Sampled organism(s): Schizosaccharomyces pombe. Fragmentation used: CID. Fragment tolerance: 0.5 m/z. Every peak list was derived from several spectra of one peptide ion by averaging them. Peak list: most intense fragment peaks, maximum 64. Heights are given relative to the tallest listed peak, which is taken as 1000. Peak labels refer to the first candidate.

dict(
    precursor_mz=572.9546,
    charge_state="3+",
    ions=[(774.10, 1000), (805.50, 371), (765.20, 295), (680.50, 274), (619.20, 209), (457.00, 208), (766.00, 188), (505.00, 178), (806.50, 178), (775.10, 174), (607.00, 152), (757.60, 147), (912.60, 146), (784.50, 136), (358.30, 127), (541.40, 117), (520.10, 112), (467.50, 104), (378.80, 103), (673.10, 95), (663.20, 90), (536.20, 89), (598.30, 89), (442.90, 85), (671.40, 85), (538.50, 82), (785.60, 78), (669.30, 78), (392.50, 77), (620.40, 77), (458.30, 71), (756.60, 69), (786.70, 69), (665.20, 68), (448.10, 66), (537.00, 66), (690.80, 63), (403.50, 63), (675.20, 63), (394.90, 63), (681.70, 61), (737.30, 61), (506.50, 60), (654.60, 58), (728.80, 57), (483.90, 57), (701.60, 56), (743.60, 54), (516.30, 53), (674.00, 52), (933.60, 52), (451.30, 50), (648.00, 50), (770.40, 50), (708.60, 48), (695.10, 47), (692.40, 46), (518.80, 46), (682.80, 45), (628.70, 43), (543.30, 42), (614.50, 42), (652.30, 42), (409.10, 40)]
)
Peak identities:
- 358.30: y3+ +PNK
- 805.50: y6+ +WNF
- 933.60: y7+ +Q
- 467.50: y7++
- 774.10: y12++
- 671.40: b6+
- 784.50: b7+ +L
- 912.60: b8+ +Q
- 457.00: b8++
- 607.00: b10++ +WN
- 680.50: b11++ +F
- 785.60: b7+ M+1
- 806.50: y6+ M+1
Assignment: GIESHFLQWNFPNK
Posterior probability: 0.99
Chemical formula: C81H113N21O21; Calculated monoisotopic mass: 1715.8420 Da; Matched intensity: 41%; Backbone bonds with an ion: 6 of 13; Protein's organism: Schizosaccharomyces pombe; Order not shown by the fragments: G1-I2, E3-F6, W9-N10, P12-K14